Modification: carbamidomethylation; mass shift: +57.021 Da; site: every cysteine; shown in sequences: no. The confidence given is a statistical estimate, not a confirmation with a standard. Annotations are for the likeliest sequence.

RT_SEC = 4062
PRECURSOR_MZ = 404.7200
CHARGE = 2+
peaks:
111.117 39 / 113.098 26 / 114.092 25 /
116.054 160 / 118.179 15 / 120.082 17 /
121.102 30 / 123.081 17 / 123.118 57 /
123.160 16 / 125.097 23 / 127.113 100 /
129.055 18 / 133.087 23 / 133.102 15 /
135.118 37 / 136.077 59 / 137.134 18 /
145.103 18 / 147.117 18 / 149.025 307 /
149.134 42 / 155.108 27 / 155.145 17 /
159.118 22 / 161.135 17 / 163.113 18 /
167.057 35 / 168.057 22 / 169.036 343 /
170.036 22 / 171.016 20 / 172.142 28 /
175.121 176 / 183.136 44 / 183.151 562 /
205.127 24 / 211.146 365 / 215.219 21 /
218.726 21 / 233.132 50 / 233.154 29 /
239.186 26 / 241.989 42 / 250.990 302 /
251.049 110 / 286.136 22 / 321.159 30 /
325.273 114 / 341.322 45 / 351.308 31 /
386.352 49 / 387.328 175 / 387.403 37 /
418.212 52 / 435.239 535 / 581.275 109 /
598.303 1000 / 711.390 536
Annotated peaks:
175.121,y1+ +R
435.239,y3+ +PY
598.303,y4+ +Y
711.390,y5+ +L
211.146,b2+ +PL
321.159,y2-NH3+
418.212,y3-NH3+
581.275,y4-NH3+
183.151,a2+
136.077,immonium Y
Suggested sequence: PLYPYR (confidence 0.90)
Molecular formula: C40H57N9O9
Calculated mass: 807.4279 Da
Error: -3.1 ppm
Matched intensity: 56%
Cleavages seen: 4 of 5
Source protein: Centrosomal protein of 76 kDa (CEP76, Q8TAP6)
Location: 449-454
Observed mass: 807.425 Da

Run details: The sample under study is from Homo sapiens. Digested with trypsin. Fragmentation was done with HCD.